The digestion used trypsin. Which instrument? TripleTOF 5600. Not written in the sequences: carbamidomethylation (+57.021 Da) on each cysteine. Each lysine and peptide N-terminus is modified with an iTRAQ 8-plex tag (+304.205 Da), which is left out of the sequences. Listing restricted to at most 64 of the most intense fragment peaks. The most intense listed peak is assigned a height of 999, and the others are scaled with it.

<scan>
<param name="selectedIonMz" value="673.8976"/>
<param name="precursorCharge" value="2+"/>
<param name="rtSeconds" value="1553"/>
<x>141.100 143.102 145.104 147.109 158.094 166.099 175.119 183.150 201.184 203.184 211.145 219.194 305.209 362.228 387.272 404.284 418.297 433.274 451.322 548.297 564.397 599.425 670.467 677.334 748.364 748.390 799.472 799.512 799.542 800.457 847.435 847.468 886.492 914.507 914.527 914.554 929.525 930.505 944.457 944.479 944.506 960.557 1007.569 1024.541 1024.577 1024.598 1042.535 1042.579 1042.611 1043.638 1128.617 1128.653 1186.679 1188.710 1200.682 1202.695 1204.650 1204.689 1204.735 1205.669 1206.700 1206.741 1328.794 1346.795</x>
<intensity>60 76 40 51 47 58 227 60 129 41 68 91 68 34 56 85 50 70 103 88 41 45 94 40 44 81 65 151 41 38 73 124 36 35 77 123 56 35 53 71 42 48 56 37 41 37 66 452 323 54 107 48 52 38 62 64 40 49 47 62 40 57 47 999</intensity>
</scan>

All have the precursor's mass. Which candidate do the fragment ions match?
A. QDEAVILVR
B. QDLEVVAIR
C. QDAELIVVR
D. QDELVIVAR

The answer is A. Looking at matched b and y ions, we get 11 for A, 5 for B, 7 for C and 7 for D.

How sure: almost certain
Fragment ions:
y1-NH3	158.094
y1	175.119
y3	387.272
b1	433.274
b2	548.297
y5	599.425
y6	670.467
b3	677.334
b4	748.390
y7	799.512
b5	847.435
y8	914.527
parent	1346.795